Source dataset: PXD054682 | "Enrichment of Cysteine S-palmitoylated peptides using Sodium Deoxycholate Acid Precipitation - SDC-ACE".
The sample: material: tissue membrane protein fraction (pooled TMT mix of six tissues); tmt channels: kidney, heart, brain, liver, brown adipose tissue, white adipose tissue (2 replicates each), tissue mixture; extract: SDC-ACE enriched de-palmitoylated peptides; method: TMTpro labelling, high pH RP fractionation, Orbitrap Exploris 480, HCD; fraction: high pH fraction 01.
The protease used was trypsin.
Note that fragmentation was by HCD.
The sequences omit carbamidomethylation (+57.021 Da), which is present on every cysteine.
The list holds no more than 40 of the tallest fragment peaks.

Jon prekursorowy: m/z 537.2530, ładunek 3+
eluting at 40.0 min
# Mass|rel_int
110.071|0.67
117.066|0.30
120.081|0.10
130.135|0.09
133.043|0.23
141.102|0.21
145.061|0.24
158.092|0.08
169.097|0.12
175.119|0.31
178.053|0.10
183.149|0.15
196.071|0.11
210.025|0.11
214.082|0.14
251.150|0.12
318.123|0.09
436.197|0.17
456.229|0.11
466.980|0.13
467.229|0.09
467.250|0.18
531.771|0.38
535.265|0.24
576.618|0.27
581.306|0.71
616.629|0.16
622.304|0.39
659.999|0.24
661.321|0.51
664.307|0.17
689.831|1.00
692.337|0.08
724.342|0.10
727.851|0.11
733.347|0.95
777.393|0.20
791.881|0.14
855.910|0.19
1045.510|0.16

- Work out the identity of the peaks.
  y1 (175.12), y3 (436.20), y4 (535.27), y5 (664.31), y6 (777.39), y7++ (467.25), y8++ (531.77), y9++ (581.31), y10++ (661.32), y11++ (689.83), y12++ (733.35), b2 (145.06), y1-NH3 (158.09), y2-NH3 (318.12), y8-NH3 (1045.51), y12-H2O++ (724.34), b3-H2O (214.08), a2 (117.07), imm(C(cam)) (133.04)

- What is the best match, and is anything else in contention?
  GSSGCVERLEVTCR [secure, 99%]